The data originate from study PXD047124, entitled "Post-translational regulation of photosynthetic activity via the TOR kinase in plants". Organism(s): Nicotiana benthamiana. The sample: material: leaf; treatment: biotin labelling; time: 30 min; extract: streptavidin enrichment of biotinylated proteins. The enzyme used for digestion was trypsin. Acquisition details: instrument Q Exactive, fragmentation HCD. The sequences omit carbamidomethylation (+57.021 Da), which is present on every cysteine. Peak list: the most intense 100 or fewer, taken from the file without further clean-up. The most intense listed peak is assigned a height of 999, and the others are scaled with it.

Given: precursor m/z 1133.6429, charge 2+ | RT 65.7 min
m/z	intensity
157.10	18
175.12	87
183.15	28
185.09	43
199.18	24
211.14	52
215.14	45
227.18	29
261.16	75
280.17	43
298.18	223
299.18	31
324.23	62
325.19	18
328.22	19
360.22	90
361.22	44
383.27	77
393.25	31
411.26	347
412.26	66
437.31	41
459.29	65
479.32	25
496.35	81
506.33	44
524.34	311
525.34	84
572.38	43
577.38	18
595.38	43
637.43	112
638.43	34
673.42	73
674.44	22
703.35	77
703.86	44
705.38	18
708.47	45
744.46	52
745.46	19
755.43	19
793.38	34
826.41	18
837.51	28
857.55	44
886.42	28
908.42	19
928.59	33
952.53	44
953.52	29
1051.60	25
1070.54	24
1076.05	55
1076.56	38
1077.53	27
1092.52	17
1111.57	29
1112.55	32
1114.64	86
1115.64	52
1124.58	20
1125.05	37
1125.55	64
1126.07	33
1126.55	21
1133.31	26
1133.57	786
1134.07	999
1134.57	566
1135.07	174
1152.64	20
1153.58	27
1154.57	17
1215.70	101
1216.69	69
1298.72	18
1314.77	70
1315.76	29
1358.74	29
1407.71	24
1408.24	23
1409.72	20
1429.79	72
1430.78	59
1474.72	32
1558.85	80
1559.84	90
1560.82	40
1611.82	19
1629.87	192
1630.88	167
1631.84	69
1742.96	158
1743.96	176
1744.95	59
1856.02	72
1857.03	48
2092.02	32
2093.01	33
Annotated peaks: a2 157.10; PL-CO internal 183.15; b2 185.09; LL-CO internal 199.18; PL internal 211.14; TL internal 215.14; LL internal 227.18; y2 261.16; b3-H2O 280.17; b3 298.18; b3 iso1 299.18; PLL internal 324.23; y3 360.22; a4 383.27; b4-H2O 393.25; b4 411.26; b4 iso1 412.26; PLLI internal 437.31; y4 459.29; a5 496.35; b5-H2O 506.33; b5 524.34; b5 iso1 525.34; y5 572.38; b6 637.43; b6 iso1 638.43; y6 673.42; b7 708.47; y7 744.46; y7 iso1 745.46; b8 837.51; y8 857.55; y9 928.59; b9 952.53; b10 1051.60; y11 1114.64; y11 iso1 1115.64; b11 1152.64; y12 1215.70; y12 iso1 1216.69; y13 1314.77; y14 1429.79; y16 1629.87; y16 iso1 1630.88; y17 1742.96; y17 iso1 1743.96; y17 iso2 1744.95; y18 1856.02; y18 iso1 1857.03
Interpretation: SPLLIIAEDVTGEALATLVVNK (probable, 90%)
Monoisotopic mass: 2265.2832 Da
Mass error: -5.3 ppm
Matched intensity: 48%
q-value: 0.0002
Observed mass: 2265.271 Da
Residues whose order the peaks leave open: S1-P2, G12-E13, N21-K22